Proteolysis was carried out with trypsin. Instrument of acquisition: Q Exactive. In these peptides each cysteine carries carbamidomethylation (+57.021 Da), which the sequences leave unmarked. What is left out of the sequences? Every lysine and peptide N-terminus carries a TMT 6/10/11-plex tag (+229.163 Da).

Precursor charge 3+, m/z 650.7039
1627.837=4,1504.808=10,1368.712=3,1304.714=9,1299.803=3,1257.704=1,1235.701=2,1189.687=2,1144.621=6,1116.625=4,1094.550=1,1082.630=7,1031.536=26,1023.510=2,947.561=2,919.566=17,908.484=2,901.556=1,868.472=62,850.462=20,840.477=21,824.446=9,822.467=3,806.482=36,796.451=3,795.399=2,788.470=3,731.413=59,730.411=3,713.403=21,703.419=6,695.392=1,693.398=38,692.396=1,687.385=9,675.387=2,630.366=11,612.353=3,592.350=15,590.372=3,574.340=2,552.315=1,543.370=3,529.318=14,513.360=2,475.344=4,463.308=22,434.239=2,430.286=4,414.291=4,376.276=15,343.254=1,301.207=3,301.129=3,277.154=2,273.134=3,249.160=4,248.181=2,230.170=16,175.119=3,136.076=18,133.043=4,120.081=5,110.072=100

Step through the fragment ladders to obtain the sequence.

Neutral precursor mass: 1949.090 Da, from m/z 650.7039 at charge 3+.

y series, C-terminal residue first, counted from water plus a proton (19.018):
y1 376.276: +357.258 = K(+229.16)
y2 463.308: +87.032 = S
y3 592.350: +129.042 = E
y4 693.398: +101.048 = T
y5 806.482: +113.084 = L/I
y6 919.566: +113.084 = L/I
y7 1082.630: +163.064 = Y
Remainder from the last y ion to MH+: 867.47 = an unassigned stretch

Reading the b ions from the N-terminus, with a proton (1.007) as the start:
b1 301.207: +300.200 = A with the terminal +229.16
b2 414.291: +113.084 = L/I
b3 529.318: +115.027 = D
b4 630.366: +101.048 = T
b5 731.413: +101.047 = T
b6 868.472: +137.059 = H
b7 1031.536: +163.064 = Y
b8 1144.621: +113.085 = L/I
b9 1257.704: +113.083 = L/I

The matched sequence, ALDTTHYILTESK, has a theoretical mass of 1949.088 Da. Note that the steps do not separate L from I.

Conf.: 99%
Ions assigned:
* 376.276 = y1
* 463.308 = y2
* 592.350 = y3
* 693.398 = y4
* 806.482 = y5
* 919.566 = y6
* 1082.630 = y7
* 301.207 = b1
* 414.291 = b2
* 529.318 = b3
* 630.366 = b4
* 731.413 = b5
* 868.472 = b6
* 1031.536 = b7
* 1144.621 = b8
* 1257.704 = b9
* 574.340 = y3-H2O
* 675.387 = y4-H2O
* 788.470 = y5-H2O
* 901.556 = y6-H2O
* 612.353 = b4-H2O
* 713.403 = b5-H2O
* 850.462 = b6-H2O
* 703.419 = a5
* 840.477 = a6
* 1116.625 = a8
* 249.160 = int. YI-CO
* 273.134 = int. HY-CO
* 277.154 = int. YI
* 301.129 = int. HY
* 110.072 = imm. H
* 136.076 = imm. Y
* 230.170 = whole tag